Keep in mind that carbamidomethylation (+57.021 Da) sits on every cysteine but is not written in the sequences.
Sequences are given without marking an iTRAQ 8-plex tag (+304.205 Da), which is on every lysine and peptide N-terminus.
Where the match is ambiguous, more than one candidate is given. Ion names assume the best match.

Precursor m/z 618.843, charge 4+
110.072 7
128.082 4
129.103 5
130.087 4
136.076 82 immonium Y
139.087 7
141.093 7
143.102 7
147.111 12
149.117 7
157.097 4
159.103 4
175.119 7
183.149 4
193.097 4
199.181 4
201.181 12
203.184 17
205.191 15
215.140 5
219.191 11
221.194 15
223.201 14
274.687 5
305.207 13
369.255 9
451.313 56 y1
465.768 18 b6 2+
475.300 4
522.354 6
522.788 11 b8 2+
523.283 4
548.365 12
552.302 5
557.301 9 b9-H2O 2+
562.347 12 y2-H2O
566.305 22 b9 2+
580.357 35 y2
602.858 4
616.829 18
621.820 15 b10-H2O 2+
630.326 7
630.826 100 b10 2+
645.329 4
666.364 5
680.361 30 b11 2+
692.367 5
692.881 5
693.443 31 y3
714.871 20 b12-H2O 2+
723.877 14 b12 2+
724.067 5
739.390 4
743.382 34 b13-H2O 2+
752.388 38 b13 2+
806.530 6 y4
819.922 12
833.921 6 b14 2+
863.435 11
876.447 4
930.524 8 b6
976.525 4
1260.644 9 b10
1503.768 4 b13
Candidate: SRPVADGGSEVSGYILEK
Posterior probability: 0.99
Mods: only the fixed ones
Molecular formula: C94[13C]14H178N28[15N]2O35
Theoretical neutral mass: 2471.3481 Da
Intensity explained: 64%
Cleavages seen: 11 of 17
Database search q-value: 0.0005
Stretches of unproven order: S1-D6

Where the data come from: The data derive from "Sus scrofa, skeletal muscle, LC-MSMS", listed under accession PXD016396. The sample was taken from Sus scrofa domesticus. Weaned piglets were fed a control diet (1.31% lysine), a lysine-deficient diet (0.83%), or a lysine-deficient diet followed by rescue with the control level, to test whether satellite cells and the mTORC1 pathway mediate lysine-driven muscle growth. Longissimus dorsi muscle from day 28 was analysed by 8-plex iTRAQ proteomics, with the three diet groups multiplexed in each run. Sample conditions: run type: fraction series; strain: Duroc x Landrace x Large White crossbred; material: longissimus dorsi skeletal muscle; multiplexed diets: control (1.31% lysine), lysine deficiency (0.83% lysine), lysine rescue, pooled reference; fraction: 12. Proteins were subjected to digestion with trypsin. Which instrument and fragmentation? Orbitrap Fusion and HCD.